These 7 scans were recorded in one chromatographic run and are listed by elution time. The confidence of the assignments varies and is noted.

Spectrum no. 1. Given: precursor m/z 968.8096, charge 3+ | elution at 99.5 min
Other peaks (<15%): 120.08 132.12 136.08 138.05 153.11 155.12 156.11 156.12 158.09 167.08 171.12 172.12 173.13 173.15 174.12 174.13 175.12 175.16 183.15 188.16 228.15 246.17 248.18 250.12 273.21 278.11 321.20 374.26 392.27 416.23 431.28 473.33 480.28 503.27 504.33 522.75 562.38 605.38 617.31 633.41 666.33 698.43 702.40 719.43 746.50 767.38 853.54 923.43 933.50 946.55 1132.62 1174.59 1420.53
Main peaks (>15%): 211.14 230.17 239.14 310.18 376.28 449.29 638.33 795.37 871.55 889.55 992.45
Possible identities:
#1 [TMT6plex]-GESYEQS[Phospho]PITGGGSIGEGGINTQK[TMT6plex] [85%]
#2 [TMT6plex]-GESYEQSPITGGGS[Phospho]IGEGGINTQK[TMT6plex] [5%]
#3 [TMT6plex]-GESYEQSPIT[Phospho]GGGSIGEGGINTQK[TMT6plex] [5%]
Same sequence; the site is what is uncertain.
Interpreted peaks (top candidate):
y1+	376.28
y2+	504.33
y3+	605.38
y4+	719.43
y7+	946.55
y9+	1132.62
b2+	416.23
b3+	503.27
b4+	666.33
b5+	795.37
b6+	923.43
y4-NH3+	702.40
b7-H3PO4+	992.45
a4+	638.33
a5+	767.38
immonium Y	136.08
tag ion	230.17

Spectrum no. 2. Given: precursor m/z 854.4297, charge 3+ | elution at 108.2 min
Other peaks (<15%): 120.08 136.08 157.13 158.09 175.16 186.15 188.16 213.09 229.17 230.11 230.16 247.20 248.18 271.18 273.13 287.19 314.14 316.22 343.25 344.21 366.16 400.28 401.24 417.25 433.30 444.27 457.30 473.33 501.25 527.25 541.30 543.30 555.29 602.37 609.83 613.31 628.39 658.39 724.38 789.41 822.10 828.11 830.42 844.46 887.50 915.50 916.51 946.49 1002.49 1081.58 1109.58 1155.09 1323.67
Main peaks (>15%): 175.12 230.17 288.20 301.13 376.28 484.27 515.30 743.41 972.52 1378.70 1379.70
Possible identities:
#1 [TMT6plex]-NGT[Phospho]EK[TMT6plex]DGGFTETQLQELR [99%]
Interpreted peaks:
y1+	175.12
y2+	288.20
y3+	417.25
y5+	658.39
y7+	887.50
y12+	1378.70
b1+	344.21
b2+	401.24
y1-NH3+	158.09
y2-NH3+	271.18
b3-H3PO4+	484.27
b4-H3PO4+	613.31
b6-H3PO4++	543.30
b10-H3PO4++	724.38
a1+	316.22
immonium F	120.08
tag ion	230.17
y12+ iso1	1379.70

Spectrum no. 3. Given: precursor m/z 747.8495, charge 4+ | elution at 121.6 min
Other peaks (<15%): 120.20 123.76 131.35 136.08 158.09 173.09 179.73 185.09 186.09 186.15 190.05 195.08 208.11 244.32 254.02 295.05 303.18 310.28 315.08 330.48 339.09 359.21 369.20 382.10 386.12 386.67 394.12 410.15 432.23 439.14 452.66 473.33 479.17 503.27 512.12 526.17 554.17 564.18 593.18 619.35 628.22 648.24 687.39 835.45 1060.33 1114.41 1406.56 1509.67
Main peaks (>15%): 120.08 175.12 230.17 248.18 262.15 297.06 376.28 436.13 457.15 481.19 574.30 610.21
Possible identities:
#1 [TMT6plex]-SDAALFT[Phospho]LEEGSSPVQNPSTAAEDSR [40%]
#2 [TMT6plex]-SDAALFTLEEGSS[Phospho]PVQNPSTAAEDSR [10%]
Same sequence; the site is what is uncertain.
Interpreted peaks (top candidate):
y1+	175.12
y2+	262.15
b2+	432.23
b3+	503.27
b4+	574.30
b5+	687.39
y1-NH3+	158.09
immonium F	120.08
tag ion	230.17

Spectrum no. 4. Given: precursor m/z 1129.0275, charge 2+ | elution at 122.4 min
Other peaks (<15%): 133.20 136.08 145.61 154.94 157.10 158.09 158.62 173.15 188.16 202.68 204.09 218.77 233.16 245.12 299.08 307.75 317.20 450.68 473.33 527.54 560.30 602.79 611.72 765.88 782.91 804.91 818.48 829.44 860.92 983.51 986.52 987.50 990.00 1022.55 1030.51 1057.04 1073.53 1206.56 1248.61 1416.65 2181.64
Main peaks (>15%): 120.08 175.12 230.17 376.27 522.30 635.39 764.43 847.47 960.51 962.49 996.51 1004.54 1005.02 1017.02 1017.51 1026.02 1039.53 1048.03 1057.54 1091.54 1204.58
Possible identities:
#1 [TMT6plex]-STS[Phospho]RVFDEDM[Oxidation]EIFISR [50%]
#2 [TMT6plex]-ST[Phospho]SRVFDEDM[Oxidation]EIFISR [45%]
Same sequence; the site is what is uncertain.
Interpreted peaks (top candidate):
y1+	175.12
y4+	522.30
y5+	635.39
y6+	764.43
b1+	317.20
y1-NH3+	158.09
y2-NH3+	245.12
y7-CH4SO+	847.47
y8-CH4SO+	962.49
y9-CH4SO+	1091.54
y10-CH4SO+	1206.56
b7-H3PO4+	1004.54
b9-H3PO4+	1248.61
immonium F	120.08
tag ion	230.17

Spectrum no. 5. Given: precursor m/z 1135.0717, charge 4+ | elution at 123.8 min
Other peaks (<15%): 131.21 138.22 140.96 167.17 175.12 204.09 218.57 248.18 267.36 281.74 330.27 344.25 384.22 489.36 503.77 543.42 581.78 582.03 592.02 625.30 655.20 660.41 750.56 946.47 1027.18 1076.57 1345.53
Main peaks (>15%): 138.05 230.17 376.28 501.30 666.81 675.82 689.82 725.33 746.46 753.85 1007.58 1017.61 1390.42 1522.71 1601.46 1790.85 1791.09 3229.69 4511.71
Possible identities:
#1 [TMT6plex]-RDTAGSESESEATPSPAEESGSGEDK[TMT6plex]EVEISAIGAEIK[TMT6plex] [90%]
Interpreted peaks:
y1+	376.28
y2+	489.36
y5+	746.46
y8+	1017.61
b2+	501.30
b7+	946.47
b9++	581.78
b10++	625.30
b11++	689.82
b12++	725.33
tag ion	230.17

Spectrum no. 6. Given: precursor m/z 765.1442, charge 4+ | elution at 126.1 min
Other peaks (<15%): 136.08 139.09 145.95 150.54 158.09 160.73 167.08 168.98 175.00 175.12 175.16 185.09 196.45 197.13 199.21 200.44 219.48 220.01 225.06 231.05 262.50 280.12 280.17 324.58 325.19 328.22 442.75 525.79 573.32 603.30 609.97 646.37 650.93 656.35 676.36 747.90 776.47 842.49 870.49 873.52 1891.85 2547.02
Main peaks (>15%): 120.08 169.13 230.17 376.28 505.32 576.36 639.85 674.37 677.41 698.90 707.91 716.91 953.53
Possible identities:
#1 [TMT6plex]-NQTTPVT[Phospho]PVEAAFSTETTPVTAEK[TMT6plex] [90%]
Interpreted peaks:
y1+	376.28
y2+	505.32
y3+	576.36
y4+	677.41
y5+	776.47
y6+	873.52
b3+	573.32
b4+	674.37
b6+	870.49
y3-NH3++	280.17
b4-H2O+	656.35
b7-H3PO4+	953.53
a6+	842.49
PV-CO internal	169.13
PV internal	197.13
immonium F	120.08
tag ion	230.17

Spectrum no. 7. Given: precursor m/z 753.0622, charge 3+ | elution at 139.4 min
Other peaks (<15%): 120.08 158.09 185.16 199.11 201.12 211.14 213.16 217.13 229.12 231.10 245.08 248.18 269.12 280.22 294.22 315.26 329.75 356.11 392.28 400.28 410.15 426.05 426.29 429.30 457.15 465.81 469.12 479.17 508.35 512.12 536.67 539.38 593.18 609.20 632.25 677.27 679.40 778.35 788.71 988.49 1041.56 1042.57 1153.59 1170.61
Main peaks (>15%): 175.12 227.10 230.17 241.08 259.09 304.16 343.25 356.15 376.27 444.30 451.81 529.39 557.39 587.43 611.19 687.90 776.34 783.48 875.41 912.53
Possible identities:
#1 [TMT6plex]-LTIPEEEEVLVVEEDER [99%]
Interpreted peaks:
y1+	175.12
y2+	304.16
y5+	677.27
y6+	776.34
y7+	875.41
y8+	988.49
b1+	343.25
b2+	444.30
b3+	557.39
b5+	783.48
b6+	912.53
b7+	1041.56
b8+	1170.61
y1-NH3+	158.09
b2-H2O+	426.29
b3-H2O+	539.38
a1+	315.26
a3+	529.39
VL-CO internal	185.16
PE-CO internal	199.11
EV-CO internal	201.12
IP internal	211.14
VL internal	213.16
PE internal	227.10
EV internal	229.12
EE-CO internal	231.10
EE-H2O internal	241.08
ED internal	245.08
EE internal	259.09
PEE internal	356.15
tag ion	230.17

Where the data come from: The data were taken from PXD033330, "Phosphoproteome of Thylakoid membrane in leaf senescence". This one is from Arabidopsis thaliana. The study asks how the thylakoid kinase STN7 affects leaf senescence in Arabidopsis. Thylakoid membrane proteomes and phosphoproteomes from wild type and stn7 mutant leaves across senescence were compared using 6-plex TMT labelling, with all conditions mixed in each run. Recorded for this sample: material: leaf thylakoid membrane; extract: phosphopeptides (Fe3+-NTA IMAC enrichment); fraction: 03. Digestion protease: trypsin. Tandem mass spectra were obtained on Q Exactive.